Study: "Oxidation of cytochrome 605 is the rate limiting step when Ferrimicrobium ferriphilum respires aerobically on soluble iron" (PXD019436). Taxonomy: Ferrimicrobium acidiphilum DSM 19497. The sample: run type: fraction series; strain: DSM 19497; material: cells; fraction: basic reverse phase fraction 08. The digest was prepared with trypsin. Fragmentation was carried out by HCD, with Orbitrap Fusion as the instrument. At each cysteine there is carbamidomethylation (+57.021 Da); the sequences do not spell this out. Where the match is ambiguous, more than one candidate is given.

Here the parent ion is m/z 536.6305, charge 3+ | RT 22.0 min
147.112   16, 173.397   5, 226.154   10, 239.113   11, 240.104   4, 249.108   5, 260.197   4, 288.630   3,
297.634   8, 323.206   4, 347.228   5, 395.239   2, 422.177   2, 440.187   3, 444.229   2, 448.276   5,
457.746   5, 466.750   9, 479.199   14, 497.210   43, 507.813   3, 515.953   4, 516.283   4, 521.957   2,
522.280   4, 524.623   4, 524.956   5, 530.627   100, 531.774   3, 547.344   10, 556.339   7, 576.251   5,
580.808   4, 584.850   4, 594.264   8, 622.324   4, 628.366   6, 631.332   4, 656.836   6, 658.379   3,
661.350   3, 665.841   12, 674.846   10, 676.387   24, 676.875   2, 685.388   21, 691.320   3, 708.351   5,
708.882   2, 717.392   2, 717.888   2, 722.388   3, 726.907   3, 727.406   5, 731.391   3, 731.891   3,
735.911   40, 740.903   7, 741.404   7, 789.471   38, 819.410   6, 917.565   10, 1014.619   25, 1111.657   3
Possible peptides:
- HTNSGPPKLEVTSIK (99%)
PTMs: none | Formula: C70H118N20O23 | Theoretical neutral mass: 1606.8679 Da | Mass error: +1.1 ppm | Bonds covered: 14 of 14 | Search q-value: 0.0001 | Protein match: Uncharacterized protein (FEAC_28420, A0A0D8FT56) | Location: 40-54 | Observed mass: 1606.870 Da | Residues whose order the peaks leave open: none
Interpreted peaks:
147.112,y1
260.197,y2
347.228,y3
448.276,y4
547.344,y5
676.387,y6
789.471,y7
395.239,y7++
917.565,y8
1014.619,y9
507.813,y9++
556.339,y10++
584.850,y11++
628.366,y12++
685.388,y13++
735.911,y14++
239.113,b2
440.187,b4
497.210,b5
249.108,b5++
594.264,b6
297.634,b6++
691.320,b7
819.410,b8
466.750,b9++
580.808,b11++
631.332,b12++
674.846,b13++
731.391,b14++
658.379,y6-H2O
676.875,y13-NH3++
726.907,y14-H2O++
422.177,b4-H2O
479.199,b5-H2O
240.104,b5-H2O++
576.251,b6-H2O
288.630,b6-H2O++
457.746,b9-H2O++
622.324,b12-H2O++
665.841,b13-H2O++
722.388,b14-H2O++
530.627,parent-H2O+++
226.154,int. PK
323.206,int. PPK
727.406,y14-H2O++ M+1
731.891,b14++ M+1